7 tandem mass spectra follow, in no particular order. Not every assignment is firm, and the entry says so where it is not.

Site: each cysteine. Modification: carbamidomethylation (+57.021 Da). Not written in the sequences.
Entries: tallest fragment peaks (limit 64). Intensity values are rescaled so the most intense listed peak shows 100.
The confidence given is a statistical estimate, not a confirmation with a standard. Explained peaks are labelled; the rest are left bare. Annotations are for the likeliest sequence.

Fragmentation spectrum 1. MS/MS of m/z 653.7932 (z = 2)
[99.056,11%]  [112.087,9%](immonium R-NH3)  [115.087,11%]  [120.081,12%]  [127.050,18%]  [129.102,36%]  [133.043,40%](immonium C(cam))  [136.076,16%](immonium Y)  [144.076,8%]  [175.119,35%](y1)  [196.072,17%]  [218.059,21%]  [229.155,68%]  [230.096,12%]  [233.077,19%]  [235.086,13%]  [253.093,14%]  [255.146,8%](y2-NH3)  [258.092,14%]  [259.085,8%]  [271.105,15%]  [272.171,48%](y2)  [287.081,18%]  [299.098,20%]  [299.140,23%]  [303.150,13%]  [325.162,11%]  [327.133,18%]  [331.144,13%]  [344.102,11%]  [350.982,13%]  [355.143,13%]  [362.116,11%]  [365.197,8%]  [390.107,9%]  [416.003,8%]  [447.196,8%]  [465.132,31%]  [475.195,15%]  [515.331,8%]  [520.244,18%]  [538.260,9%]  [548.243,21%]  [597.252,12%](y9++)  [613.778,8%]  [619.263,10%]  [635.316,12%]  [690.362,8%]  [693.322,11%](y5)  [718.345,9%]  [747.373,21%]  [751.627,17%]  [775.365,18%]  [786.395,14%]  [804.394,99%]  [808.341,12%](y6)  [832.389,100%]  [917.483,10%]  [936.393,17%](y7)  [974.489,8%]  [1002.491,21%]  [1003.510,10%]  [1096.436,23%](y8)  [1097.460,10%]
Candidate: LPCQDEYEPR, near certain, 99%

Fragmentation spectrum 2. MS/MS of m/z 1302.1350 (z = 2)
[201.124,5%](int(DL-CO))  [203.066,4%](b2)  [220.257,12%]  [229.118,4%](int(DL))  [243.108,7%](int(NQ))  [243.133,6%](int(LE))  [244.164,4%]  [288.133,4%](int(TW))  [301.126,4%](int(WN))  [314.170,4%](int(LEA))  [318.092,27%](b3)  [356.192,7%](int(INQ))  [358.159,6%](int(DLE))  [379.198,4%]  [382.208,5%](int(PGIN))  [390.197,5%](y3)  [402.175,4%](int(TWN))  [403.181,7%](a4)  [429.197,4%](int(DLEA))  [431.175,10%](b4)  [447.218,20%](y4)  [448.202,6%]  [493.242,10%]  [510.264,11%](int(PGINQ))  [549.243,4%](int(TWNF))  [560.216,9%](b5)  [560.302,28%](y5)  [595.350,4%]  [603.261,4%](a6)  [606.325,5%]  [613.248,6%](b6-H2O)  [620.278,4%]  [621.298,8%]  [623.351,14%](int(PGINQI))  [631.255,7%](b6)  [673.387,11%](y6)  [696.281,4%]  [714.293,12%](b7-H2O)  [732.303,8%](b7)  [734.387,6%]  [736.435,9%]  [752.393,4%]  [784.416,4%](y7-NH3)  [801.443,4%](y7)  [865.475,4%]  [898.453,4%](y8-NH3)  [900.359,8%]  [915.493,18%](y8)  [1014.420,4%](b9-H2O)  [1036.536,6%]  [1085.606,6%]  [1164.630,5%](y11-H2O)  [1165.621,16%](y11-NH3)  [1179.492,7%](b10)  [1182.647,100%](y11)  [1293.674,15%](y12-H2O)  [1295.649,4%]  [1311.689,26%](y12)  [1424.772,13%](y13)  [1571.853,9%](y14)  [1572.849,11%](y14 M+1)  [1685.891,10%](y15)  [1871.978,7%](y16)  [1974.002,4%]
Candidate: SDDLEATWNFIEPGINQILGNEK, near certain, 99%

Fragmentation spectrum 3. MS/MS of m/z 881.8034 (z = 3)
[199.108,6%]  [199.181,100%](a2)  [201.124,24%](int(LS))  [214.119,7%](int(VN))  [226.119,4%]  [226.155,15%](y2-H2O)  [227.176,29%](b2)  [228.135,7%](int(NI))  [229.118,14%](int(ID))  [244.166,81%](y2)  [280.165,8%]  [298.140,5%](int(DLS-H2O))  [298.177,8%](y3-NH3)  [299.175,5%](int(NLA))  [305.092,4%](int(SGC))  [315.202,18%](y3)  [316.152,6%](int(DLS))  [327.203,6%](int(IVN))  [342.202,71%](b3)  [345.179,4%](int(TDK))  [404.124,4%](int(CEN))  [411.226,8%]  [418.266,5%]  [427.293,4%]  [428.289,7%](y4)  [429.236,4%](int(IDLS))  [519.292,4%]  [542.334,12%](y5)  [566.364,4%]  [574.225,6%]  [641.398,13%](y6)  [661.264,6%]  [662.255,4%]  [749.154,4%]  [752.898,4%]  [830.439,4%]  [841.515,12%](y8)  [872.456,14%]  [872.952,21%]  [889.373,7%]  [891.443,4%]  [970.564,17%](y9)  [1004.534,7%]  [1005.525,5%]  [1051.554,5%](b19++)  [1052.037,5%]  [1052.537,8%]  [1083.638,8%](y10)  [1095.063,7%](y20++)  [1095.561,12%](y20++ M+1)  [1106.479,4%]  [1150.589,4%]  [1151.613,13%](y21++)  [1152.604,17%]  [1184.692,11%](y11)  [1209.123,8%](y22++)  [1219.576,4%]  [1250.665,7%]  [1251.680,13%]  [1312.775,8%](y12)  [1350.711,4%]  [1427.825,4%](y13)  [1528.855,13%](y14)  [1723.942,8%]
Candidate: LIDLSGCENITDKTIESIVNLAPK, near certain, 99%

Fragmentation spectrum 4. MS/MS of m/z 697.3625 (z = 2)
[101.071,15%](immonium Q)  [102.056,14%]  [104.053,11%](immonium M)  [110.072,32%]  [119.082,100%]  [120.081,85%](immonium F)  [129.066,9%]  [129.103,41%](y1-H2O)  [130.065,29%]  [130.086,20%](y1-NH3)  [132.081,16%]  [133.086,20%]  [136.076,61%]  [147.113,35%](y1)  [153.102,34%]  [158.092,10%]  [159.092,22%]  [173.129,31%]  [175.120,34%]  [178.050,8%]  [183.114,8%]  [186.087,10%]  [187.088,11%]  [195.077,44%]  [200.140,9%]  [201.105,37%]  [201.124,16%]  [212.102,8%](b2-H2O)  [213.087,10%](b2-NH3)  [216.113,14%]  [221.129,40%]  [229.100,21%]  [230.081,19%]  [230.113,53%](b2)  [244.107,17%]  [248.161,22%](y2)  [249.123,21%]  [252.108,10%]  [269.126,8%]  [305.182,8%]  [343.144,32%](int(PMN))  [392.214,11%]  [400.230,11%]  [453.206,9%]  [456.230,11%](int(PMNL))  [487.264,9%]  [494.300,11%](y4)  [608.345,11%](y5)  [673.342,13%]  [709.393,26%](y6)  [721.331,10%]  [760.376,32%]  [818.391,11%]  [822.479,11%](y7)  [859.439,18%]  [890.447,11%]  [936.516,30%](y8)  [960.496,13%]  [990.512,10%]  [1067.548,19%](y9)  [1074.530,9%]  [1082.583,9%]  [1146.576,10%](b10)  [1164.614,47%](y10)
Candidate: TQPMNLTNFVTK, near certain, 99%

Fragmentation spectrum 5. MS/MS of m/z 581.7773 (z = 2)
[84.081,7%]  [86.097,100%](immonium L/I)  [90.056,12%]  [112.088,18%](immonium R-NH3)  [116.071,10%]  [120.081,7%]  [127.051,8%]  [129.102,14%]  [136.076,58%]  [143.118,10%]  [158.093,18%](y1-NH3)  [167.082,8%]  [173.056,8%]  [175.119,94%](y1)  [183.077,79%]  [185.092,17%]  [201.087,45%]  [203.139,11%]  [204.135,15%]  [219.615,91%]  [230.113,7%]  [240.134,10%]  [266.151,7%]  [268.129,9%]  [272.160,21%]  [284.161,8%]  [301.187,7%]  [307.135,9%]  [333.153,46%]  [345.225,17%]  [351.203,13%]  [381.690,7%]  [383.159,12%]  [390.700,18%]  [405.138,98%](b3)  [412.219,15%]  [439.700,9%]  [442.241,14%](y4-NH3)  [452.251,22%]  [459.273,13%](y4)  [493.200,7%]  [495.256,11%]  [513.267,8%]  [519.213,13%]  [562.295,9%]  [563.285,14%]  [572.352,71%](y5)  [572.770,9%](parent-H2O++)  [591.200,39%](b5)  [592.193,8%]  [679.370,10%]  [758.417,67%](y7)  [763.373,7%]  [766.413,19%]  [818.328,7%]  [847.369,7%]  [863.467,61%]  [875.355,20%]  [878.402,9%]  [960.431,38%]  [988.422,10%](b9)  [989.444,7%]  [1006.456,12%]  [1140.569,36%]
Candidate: [+42.0106]-M[+15.9949]TNEGIGINR, likely, 65%

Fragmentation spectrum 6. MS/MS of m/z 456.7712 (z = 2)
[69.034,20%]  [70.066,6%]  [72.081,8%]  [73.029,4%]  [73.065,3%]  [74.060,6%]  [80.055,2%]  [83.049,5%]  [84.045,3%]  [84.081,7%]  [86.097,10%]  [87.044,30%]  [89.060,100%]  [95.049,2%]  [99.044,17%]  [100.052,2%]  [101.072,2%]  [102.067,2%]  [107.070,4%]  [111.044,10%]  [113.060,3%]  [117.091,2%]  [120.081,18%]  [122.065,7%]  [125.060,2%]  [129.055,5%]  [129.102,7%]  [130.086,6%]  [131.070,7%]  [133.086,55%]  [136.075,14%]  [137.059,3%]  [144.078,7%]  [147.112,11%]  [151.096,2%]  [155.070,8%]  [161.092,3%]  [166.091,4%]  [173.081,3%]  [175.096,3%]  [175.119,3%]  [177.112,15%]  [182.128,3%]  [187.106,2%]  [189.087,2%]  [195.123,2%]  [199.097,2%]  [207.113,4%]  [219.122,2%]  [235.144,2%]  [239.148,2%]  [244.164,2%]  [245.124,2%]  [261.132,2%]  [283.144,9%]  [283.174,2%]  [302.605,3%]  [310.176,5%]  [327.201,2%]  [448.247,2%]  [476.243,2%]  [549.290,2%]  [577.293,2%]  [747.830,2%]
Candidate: no peptide assigned

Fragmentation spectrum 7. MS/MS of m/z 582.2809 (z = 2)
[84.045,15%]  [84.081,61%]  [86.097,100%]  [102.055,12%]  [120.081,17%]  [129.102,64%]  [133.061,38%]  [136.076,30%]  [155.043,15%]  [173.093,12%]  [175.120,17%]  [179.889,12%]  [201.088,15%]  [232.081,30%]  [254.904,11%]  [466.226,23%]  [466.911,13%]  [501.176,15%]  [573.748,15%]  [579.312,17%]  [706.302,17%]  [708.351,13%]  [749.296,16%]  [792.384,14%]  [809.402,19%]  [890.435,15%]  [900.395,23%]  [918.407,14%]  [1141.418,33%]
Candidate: not identified

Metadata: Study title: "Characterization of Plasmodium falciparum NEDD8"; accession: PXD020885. The sample is from Saccharomyces cerevisiae. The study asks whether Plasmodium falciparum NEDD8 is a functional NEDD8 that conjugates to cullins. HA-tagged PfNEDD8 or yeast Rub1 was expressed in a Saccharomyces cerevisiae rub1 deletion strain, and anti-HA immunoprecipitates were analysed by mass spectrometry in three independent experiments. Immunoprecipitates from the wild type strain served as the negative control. The sample: strain: BY4741; material: anti-HA immunoprecipitate of cell lysate; genotype: rub1 deletion expressing HA-tagged yeast Rub1; treatment: anti-HA immunoprecipitation; medium: YPD; extract: in-gel tryptic digest. Protein cleavage by trypsin. Data were collected with HCD fragmentation on Q Exactive HF.